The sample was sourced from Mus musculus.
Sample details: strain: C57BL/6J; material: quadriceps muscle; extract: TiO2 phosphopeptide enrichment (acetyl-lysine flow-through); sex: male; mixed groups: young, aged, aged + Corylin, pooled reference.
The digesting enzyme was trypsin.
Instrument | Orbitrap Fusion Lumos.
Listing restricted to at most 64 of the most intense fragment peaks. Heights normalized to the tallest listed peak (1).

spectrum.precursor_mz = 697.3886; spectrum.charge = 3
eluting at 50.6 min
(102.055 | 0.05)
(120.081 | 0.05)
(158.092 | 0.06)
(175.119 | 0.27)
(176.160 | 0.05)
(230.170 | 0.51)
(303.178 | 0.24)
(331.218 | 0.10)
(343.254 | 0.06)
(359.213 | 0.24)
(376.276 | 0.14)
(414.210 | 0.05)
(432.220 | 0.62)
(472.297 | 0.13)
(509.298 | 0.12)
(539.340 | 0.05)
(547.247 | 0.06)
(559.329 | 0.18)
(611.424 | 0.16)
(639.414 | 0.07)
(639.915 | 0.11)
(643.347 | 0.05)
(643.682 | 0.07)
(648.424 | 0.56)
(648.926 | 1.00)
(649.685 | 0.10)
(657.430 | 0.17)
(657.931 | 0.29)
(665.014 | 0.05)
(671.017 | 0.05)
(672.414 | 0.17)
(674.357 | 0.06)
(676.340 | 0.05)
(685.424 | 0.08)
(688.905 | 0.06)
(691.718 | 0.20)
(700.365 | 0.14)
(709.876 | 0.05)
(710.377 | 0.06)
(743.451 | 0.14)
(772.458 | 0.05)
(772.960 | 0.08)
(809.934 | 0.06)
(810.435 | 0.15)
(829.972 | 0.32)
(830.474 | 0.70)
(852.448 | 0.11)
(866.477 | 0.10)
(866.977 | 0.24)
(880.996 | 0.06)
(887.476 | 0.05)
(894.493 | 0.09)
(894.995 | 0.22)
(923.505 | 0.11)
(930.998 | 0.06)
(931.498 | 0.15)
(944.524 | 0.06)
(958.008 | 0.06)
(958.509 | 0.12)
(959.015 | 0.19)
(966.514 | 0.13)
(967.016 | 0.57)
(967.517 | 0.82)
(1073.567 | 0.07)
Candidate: (tmt)-ELSLASNELK(tmt)DEGAR (prob. 99%)
Mods: a TMT 6/10/11-plex tag on the N-terminus and a TMT 6/10/11-plex tag on K10
Theoretical neutral mass: 2089.1421 Da
Precursor mass error: +0.9 ppm
Bond coverage: 12 of 14
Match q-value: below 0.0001
Organism: Mus musculus
Ion assignments:
* 102.055 = imm E
* 158.092 = y1-NH3
* 175.119 = y1
* 230.170 = cleaved tag
* 303.178 = y3
* 331.218 = a1
* 359.213 = b1
* 414.210 = y4-H2O
* 432.220 = y4
* 472.297 = b2
* 509.298 = y7^2+
* 547.247 = y5
* 559.329 = b3
* 672.414 = b4
* 674.357 = y10^2+
* 691.718 = prec-NH3^3+
* 709.876 = y11^2+
* 710.377 = y11^2+ isotope
* 743.451 = b5
* 772.458 = b10^2+
* 772.960 = b10^2+ isotope
* 809.934 = y13^2+
* 829.972 = b11^2+
* 830.474 = b6
* 866.477 = y14^2+
* 887.476 = y6-NH3
* 894.493 = b12^2+
* 944.524 = b7
* 1073.567 = b8